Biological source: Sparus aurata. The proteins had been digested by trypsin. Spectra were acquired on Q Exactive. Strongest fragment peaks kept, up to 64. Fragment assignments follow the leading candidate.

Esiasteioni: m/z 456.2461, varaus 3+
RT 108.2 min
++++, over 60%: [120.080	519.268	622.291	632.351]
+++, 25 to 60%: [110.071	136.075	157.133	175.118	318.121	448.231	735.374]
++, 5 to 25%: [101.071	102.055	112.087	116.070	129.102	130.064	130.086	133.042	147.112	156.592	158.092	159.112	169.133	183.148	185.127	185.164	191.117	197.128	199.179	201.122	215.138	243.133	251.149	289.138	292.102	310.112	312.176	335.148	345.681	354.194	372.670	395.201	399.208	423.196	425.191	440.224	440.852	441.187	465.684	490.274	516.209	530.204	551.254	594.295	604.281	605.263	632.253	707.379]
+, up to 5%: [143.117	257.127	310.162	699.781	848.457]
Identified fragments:
175.118	y1
335.148	y2
448.231	y3
519.268	y4
632.351	y5
310.112	b3
423.196	b4
551.254	b5
622.291	b6
735.374	b7
848.457	b8
158.092	y1-NH3
318.121	y2-NH3
292.102	b3-H2O
604.281	b6-H2O
605.263	b6-NH3
395.201	a4
594.295	a6
707.379	a7
157.133	internal AL-CO
185.127	internal AL
251.149	internal HL
101.071	imm. Q
110.071	imm. H
112.087	imm. R-NH3
133.042	imm. C(cam)
Candidate peptides:
#1 GDHLQALLAIC[Carbamidomethyl]R - firm
Modifications: carbamidomethylation on C11
Mass error: -1.6 ppm
Bond coverage: 9 of 11
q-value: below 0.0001
Source protein: Annexin (anxa14, A0A671VSA4)
Protein positions: 301-312
Protein's organism: Sparus aurata